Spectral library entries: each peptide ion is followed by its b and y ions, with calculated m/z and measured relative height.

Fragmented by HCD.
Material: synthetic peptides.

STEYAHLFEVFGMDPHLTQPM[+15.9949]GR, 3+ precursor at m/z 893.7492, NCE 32
175.12 30 y1
189.09 30 b2
318.13 90 b3
476.23 230 y4
478.24 220 y8^2+
481.19 40 b4
526.77 999 y9^2+
552.23 20 b5
584.28 20 y10^2+
604.29 100 y5
678.31 40 y12^2+
689.29 200 b6
705.33 390 y6
751.85 80 y13^2+
801.38 30 y14^2+
802.37 240 b7
818.42 380 y7
931.41 90 b16^2+
939.44 130 y16^2+
949.44 100 b8
955.48 80 y8
995.98 70 y17^2+
1052.53 260 y9
1064.51 40 y18^2+
1078.48 200 b9
1177.55 180 b10
1324.62 80 b11
1355.62 30 y12
1381.64 70 b12
1627.71 190 b14

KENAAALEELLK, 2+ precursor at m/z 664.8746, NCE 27
147.11 140 y1
258.14 50 b2
260.20 140 y2
372.19 370 b3
373.28 70 y3
414.22 10 b8^2+
443.22 270 b4
478.74 50 b9^2+
502.32 140 y4
514.26 140 b5
535.28 30 b10^2+
585.30 100 b6
591.82 10 b11^2+
631.37 260 y5
698.38 130 b7
744.45 370 y6
815.49 300 y7
827.43 70 b8
886.52 400 y8
956.47 120 b9
957.56 999 y9
1069.55 140 b10
1182.64 100 b11

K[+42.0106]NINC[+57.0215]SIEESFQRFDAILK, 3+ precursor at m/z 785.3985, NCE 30
147.11 150 y1
260.20 210 y2
285.16 609 b2
373.28 20 y3
398.24 240 b3
444.32 120 y4
512.28 60 b4
612.84 70 y10^2+
672.31 60 b5
677.36 60 y11^2+
741.88 120 y12^2+
798.43 100 y13^2+
841.94 280 y14^2+
921.96 380 y15^2+
955.94 30 b15^2+
978.98 999 y16^2+
990.57 10 y8
991.46 50 b16^2+
1035.52 699 y17^2+
1048.00 20 b17^2+
1092.54 320 y18^2+
1224.67 30 y10
1353.72 20 y11
1482.76 20 y12

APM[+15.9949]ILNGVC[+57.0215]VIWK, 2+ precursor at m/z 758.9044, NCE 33
147.11 340 y1
169.10 350 b2
316.13 380 b3
333.19 979 y2
429.22 559 b4
446.28 410 y3
542.30 230 b5
545.34 100 y4
656.34 120 b6
705.38 380 y5
713.37 50 b7
723.39 619 y12^2+
804.44 90 y6
812.43 110 b8
861.47 519 y7
972.46 70 b9
975.51 999 y8
1088.59 779 y9
1184.62 80 b11
1201.68 420 y10
1348.71 150 y11

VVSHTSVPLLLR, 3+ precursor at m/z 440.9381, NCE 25
175.12 40 y1
199.14 50 b2
288.20 70 y2
306.16 70 b6^2+
306.22 999 y5^2+
355.70 10 b7^2+
401.29 350 y3
404.22 40 b8^2+
423.24 20 b4
514.37 260 y4
518.32 20 y9^2+
524.28 40 b5
561.84 100 y10^2+
611.31 230 b6
611.37 80 y11^2+
611.42 729 y5
710.38 170 b7
710.49 10 y6
797.52 30 y7
898.57 40 y8
920.52 10 b9

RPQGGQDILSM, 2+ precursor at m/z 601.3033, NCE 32
150.06 270 y1
237.09 460 y2
254.16 50 b2
350.17 50 y3
370.18 210 b7^2+
382.22 20 b3
426.72 110 b8^2+
483.26 40 b9^2+
496.26 20 b5
526.78 50 b10^2+
624.32 50 b6
739.35 999 b7
852.43 739 b8
965.52 509 b9
1052.55 70 b10

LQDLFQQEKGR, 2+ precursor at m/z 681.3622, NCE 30
175.12 50 y1
232.14 180 y2
242.15 400 b2
357.18 569 b3
360.24 170 y3
446.74 60 y7^2+
470.26 110 b4
489.28 150 y4
503.28 190 y8^2+
560.79 340 y9^2+
617.33 330 b5
624.82 320 y10^2+
745.39 470 b6
892.46 739 y7
1002.49 40 b8
1005.55 290 y8
1120.57 999 y9
1248.63 30 y10